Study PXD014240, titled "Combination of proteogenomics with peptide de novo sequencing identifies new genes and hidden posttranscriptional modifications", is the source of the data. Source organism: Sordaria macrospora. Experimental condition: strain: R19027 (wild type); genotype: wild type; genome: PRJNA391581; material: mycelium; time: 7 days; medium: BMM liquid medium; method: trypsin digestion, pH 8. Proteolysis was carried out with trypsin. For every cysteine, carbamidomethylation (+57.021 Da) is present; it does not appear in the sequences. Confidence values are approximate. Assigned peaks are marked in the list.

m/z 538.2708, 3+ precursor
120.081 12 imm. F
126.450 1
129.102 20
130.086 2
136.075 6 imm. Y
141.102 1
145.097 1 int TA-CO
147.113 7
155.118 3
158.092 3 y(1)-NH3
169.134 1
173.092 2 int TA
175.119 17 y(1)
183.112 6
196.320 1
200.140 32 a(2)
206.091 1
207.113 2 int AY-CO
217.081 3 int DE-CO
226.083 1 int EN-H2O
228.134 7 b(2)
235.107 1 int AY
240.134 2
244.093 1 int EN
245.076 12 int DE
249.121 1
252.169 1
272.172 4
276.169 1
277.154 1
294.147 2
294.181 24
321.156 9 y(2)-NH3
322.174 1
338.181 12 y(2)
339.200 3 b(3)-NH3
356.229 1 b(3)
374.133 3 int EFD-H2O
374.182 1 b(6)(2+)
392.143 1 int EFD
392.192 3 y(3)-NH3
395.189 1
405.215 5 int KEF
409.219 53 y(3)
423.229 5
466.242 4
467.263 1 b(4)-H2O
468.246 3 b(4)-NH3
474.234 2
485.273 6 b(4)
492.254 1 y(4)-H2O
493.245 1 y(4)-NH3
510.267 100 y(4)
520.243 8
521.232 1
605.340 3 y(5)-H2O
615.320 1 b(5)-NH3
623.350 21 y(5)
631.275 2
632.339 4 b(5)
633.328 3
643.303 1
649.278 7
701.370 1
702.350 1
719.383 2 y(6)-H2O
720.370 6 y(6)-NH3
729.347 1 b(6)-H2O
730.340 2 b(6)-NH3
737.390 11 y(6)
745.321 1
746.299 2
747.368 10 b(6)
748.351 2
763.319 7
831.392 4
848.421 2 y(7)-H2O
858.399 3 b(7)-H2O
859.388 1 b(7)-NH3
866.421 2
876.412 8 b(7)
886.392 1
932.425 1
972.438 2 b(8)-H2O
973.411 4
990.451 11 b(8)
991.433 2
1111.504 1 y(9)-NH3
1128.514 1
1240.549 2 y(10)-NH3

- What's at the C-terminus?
  That is arginine (R).

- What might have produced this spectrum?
  * NLKEFDENLTAYR (very strong, 99%)

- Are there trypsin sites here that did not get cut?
  The chain stayed uncut after K3, which makes 1.

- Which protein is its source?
  Structural maintenance of chromosomes protein (SMACR_01999, A0A8S8ZS30), residues 757 to 769.

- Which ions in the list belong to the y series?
  y1, y2, y3, y4, y5 and y6.